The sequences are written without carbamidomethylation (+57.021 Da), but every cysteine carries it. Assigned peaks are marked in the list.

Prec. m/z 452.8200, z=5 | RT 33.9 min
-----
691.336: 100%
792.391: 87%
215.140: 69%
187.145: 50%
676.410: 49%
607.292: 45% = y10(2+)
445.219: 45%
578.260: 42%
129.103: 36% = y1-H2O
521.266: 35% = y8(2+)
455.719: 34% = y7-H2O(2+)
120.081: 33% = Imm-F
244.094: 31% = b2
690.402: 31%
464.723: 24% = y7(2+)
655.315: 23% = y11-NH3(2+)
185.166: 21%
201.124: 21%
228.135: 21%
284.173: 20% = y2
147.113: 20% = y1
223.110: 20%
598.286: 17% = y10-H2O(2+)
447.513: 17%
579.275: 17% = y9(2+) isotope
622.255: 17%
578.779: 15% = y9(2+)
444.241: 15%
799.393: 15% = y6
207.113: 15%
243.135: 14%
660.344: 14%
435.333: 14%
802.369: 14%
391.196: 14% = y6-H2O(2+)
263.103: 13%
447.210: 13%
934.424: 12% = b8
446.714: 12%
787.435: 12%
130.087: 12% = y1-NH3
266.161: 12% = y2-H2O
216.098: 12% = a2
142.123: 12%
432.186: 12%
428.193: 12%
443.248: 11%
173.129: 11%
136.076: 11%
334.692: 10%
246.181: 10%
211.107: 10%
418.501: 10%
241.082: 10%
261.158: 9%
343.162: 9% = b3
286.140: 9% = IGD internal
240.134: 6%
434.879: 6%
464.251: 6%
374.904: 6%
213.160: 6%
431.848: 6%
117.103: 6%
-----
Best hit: NEVNDKFSIGDLQ(+0.98)EEEKHK
ID confidence: very high, 99%
From protein: MAP3K12-binding inhibitory protein 1 (MBIP, Q9NS73) | Residues whose order the peaks leave open: N1-E2, N4-S8, E14-K17

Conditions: The material is from Homo sapiens. enzyme=trypsin. For these spectra the fragmentation method was HCD.